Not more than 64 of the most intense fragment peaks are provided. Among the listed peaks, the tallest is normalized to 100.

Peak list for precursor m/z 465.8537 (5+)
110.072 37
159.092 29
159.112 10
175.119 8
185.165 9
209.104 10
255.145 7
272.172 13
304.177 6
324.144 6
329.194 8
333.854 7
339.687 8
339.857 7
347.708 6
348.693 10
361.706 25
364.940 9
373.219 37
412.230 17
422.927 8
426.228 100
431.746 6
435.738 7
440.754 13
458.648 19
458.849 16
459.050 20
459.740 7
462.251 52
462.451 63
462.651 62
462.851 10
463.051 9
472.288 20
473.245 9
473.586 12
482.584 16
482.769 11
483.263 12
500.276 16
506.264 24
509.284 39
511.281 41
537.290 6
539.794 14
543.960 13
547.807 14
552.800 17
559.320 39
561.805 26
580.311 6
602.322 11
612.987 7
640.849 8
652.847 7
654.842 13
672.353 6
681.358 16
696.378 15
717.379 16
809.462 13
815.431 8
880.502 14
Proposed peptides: {"RRPSGPAELGTWHALHSVTPR": 0.99}
Calculated monoisotopic mass: 2324.2250 Da
Precursor error: +3.0 ppm
Source protein: GAS2-like protein 1 (GAS2L1, Q99501)
Protein positions: 654-674
Organism: Homo sapiens
Neutral mass: 2324.232 Da
Explained peaks:
y1	175.119
y2	272.172
y3	373.219
y4	472.288
y5	559.320
y6	696.378
y6(2+)	348.693
y7	809.462
y8	880.502
y8(2+)	440.754
y9(2+)	509.284
y9(3+)	339.857
y10(2+)	602.322
y11(2+)	652.847
y12(2+)	681.358
b7(2+)	361.706
b8(2+)	426.228
b9(2+)	482.769
b10(2+)	511.281
b11(2+)	561.805
b12(2+)	654.842
b13(3+)	482.584
b14(3+)	506.264
b15(2+)	815.431
b15(3+)	543.960
y2-NH3	255.145
y6-H2O(2+)	339.687
y8-H2O(2+)	431.746
y9-H2O(2+)	500.276
y12-H2O(2+)	672.353
b5-NH3	537.290
b11-H2O(2+)	552.800
precursor-H2O(5+)	462.251
precursor-NH3(5+)	462.451
int HA	209.104
int WH	324.144
immonium H	110.072
immonium W	159.092
precursor-NH3(5+) iso1	462.651
precursor-NH3(5+) iso2	462.851
precursor-NH3(5+) iso3	463.051

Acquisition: Organism: Homo sapiens. Fragmentation: HCD.